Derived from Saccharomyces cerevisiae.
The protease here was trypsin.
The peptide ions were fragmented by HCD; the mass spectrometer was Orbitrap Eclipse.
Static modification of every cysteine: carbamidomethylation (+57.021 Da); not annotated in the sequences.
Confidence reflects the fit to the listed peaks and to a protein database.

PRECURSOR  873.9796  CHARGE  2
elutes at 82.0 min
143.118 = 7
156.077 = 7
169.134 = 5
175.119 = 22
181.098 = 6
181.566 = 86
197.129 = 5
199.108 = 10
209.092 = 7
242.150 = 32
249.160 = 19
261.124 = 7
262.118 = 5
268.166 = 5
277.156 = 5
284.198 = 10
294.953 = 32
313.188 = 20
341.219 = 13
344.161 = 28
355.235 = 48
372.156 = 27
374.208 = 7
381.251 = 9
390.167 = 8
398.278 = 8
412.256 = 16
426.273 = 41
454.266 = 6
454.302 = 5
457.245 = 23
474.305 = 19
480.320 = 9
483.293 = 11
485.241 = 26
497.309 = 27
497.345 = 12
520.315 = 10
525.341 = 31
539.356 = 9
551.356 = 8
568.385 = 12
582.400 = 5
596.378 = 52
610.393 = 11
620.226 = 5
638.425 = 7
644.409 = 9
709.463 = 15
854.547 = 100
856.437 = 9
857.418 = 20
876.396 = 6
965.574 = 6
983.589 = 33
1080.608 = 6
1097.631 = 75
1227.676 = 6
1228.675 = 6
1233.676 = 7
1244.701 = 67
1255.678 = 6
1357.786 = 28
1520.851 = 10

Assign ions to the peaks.
175.119 [y1+] | 474.305 [y4+] | 644.409 [y5+] | 854.547 [y7+] | 983.589 [y8+] | 1097.631 [y9+] | 1244.701 [y10+] | 1357.786 [y11+] | 1520.851 [y12+] | 390.167 [b3+] | 965.574 [y8-H2O+] | 483.293 [y8-H2O++] | 1080.608 [y9-NH3+] | 1227.676 [y10-NH3+] | 209.092 [b2-H2O+] | 372.156 [b3-H2O+] | 485.241 [b4-H2O+] | 199.108 [a2+] | 374.208 [int PYL] | 381.251 [int PLK[Acetyl]] | 143.118 [immonium K(ac)] | 1228.675 [y10-NH3+ isotope]

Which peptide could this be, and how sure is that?
EPYLFNEPLK[Acetyl]SIVR
Chance of being right: 99%

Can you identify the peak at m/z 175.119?
Assignment for m/z 175.119: y1+, i.e. the last residue (R), charge 1+.

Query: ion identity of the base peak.
That peak, m/z 854.547, is y7+: the last 7 residues (PLKSIVR), charge 1+.